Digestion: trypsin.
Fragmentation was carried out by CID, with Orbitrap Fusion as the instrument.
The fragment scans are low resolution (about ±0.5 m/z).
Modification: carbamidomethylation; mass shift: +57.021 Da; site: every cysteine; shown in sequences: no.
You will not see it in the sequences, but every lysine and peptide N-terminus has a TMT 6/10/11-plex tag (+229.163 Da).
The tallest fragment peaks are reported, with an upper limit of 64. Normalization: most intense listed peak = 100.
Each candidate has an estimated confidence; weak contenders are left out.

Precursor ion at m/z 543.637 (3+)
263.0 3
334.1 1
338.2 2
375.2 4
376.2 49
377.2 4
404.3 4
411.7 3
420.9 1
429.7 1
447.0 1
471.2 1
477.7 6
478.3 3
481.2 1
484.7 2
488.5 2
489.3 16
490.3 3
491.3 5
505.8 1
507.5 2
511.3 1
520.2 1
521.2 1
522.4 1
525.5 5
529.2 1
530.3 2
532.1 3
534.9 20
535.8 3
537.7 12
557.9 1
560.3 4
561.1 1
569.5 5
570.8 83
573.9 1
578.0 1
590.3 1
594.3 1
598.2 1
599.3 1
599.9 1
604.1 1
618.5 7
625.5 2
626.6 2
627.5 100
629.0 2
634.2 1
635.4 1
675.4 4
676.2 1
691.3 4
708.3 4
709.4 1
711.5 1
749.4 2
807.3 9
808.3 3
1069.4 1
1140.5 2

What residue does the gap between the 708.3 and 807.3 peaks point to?
Subtraction gives 99.0, which matches the residue mass of valine (V) (99.1).

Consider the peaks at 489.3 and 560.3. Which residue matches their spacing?
The spacing of 71.0 matches alanine (A), whose residue mass is 71.0.

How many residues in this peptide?
It contains 10 residues.

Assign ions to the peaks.
376.2 -> y1 +K | 489.3 -> y2 +L | 560.3 -> y3 +A | 675.4 -> y4 +D | 411.7 -> y5++ +F | 708.3 -> b4 | 807.3 -> b5 +V | 477.7 -> b6++ +F | 534.9 -> b7++ +D | 570.8 -> b8++ +A | 627.5 -> b9++ +L | 618.5 -> b9-H2O++ | 537.7 -> parent-H2O+++ | 377.2 -> y1 isotope | 490.3 -> y2 isotope | 676.2 -> y4 isotope | 709.4 -> b4 isotope | 808.3 -> b5 isotope

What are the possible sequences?
SDFEVFDALK (prob. 99%)

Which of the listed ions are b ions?
b4, b5, b6, b7, b8 and b9.